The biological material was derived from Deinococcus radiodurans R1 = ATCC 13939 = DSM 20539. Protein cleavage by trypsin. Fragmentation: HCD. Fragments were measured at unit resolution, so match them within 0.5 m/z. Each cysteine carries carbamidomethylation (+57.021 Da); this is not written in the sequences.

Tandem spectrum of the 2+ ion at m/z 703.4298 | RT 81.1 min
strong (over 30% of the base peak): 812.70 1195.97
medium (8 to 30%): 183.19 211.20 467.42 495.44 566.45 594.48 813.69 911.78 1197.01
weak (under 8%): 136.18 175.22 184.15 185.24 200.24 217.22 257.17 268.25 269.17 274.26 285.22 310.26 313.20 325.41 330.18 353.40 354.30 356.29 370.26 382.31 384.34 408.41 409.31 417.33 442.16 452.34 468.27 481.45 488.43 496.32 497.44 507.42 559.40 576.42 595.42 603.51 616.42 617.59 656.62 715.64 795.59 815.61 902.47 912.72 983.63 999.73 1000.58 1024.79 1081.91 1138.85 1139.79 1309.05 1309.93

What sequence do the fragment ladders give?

The precursor ion (m/z 703.4298, charge 2+) has a neutral mass of 1404.845 Da.

The y series is read from the C-terminus and starts from water plus a proton (19.018):
y1 175.22: +156.20 = R
y(n) 488.43: +313.21 = a gap, not read here
y(n) 559.40: +70.97 = A
y(n) 616.42: +57.02 = G
y(n) 812.70: +196.28 = a gap (could be P + V, in either order)
y(n) 911.78: +99.08 = V
y(n) 1024.79: +113.01 = L/I
y(n) 1081.91: +57.12 = G
y(n) 1138.85: +56.94 = G
y(n) 1195.97: +57.12 = G
y(n) 1309.05: +113.08 = L/I
The gap from the last y ion to the whole peptide (MH+) is 96.80, which corresponds to P

b series, reading in from the N-terminus, initial value a proton (1.007):
b2 211.20: +210.19 = a gap (could be L/I + P, in either order)
b3 268.25: +57.05 = G
b4 325.41: +57.16 = G
b5 382.31: +56.90 = G
b6 495.44: +113.13 = L/I
b7 594.48: +99.04 = V

Sequence with mass gaps: PLGGGLV[196.28]GA[313.21]R. Any L could be I.

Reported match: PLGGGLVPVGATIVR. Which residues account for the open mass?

196.28: PV, 196.121 by calculation
313.21: TIV, 313.200 by calculation
Whole peptide: calculated 1404.845 Da, measured 1404.845.

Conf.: 99%
Explained peaks:
175.22  y1
183.19  a2
211.20  b2
257.17  y2-NH3
268.25  b3
325.41  b4
370.26  y3-NH3
382.31  b5
467.42  a6
488.43  y4
495.44  b6
496.32  b6+i
559.40  y5
566.45  a7
576.42  b7-H2O
594.48  b7
595.42  b7+i
616.42  y6
617.59  y6+i
795.59  y8-NH3
812.70  y8
813.69  y8+i
911.78  y9
912.72  y9+i
1024.79  y10
1081.91  y11
1138.85  y12
1139.79  y12+i
1195.97  y13
1197.01  y13+i
1309.05  y14
1309.93  y14+i